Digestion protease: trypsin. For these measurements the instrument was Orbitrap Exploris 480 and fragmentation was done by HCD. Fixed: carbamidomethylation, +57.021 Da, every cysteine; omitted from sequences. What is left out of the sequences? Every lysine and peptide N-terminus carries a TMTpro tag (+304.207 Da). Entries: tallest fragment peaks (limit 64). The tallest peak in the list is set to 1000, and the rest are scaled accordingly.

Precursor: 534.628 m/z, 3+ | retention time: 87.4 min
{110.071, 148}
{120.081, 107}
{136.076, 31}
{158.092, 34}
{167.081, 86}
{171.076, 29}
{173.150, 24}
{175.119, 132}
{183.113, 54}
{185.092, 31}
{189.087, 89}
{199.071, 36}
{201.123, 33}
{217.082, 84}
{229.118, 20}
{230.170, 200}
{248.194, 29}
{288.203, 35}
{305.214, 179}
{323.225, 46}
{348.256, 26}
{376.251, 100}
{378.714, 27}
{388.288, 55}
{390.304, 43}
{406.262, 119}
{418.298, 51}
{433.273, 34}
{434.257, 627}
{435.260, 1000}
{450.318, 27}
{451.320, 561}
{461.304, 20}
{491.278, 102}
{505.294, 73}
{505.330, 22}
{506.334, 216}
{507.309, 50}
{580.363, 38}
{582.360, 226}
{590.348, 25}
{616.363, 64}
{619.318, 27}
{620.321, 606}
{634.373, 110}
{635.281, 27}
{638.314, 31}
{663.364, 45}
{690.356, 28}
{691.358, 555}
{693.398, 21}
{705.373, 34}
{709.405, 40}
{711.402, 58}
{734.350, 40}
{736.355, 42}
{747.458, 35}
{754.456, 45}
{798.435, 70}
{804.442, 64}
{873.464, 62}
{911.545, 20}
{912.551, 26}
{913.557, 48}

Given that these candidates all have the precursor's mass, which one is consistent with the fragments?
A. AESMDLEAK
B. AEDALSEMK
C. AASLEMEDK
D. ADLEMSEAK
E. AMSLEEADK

The answer is B. Ion types: b and y; matched: 3 for A, 9 for B, 2 for C, 3 for D and 2 for E.

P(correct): 99%
Peak labels: 620.32 is b3, 451.32 is y1, 691.36 is b4, 582.36 is y2, 305.21 is tag ion, 376.25 is b1, 505.29 is b2, 798.44 is y4, 804.44 is b5, 873.46 is b6-H2O, 711.40 is y3, 663.36 is a4, 348.26 is a1, 693.40 is y3-H2O